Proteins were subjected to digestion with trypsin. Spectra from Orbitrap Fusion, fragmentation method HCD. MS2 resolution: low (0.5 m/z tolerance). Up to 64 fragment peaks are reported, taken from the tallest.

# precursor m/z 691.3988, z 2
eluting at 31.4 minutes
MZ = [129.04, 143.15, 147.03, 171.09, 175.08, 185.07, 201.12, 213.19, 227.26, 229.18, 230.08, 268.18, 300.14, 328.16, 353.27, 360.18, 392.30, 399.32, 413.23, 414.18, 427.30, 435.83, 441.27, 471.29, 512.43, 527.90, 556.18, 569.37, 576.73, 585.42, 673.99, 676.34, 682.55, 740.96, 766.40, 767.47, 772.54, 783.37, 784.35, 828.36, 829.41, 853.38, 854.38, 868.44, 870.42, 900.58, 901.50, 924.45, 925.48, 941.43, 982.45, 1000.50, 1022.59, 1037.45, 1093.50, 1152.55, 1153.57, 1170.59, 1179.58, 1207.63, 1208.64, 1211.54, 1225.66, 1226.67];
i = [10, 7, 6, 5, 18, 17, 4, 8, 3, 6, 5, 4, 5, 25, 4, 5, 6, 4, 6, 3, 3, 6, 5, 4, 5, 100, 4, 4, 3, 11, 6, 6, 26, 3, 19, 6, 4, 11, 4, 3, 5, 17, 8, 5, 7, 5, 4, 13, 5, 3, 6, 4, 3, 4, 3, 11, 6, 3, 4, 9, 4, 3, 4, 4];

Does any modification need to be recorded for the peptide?
No, none.

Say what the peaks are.
  175.08 y1
  360.18 y3
  783.37 y7
  392.30 y7^2+
  870.42 y8
  435.83 y8^2+
  941.43 y9
  471.29 y9^2+
  527.90 y10^2+
  585.42 y11^2+
  213.19 b2
  328.16 b3
  441.27 b4
  1022.59 b10
  1207.63 b12
  556.18 y5-NH3
  766.40 y7-NH3
  853.38 y8-NH3
  924.45 y9-NH3
  1037.45 y10-NH3
  1152.55 y11-NH3
  185.07 a2
  300.14 a3
  413.23 a4
  682.55 precursor-H2O^2+
  767.47 y7-NH3 isotope
  784.35 y7 isotope
  854.38 y8-NH3 isotope
  925.48 y9-NH3 isotope
  1153.57 y11-NH3 isotope
  1208.64 b12 isotope

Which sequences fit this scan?
VLDLASPIGRGQR
Posterior probability: 0.99

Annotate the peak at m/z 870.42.
What appears at m/z 870.42 is y8, namely the last 8 residues (SPIGRGQR), charge 1+.

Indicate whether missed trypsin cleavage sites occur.
1, namely after R10.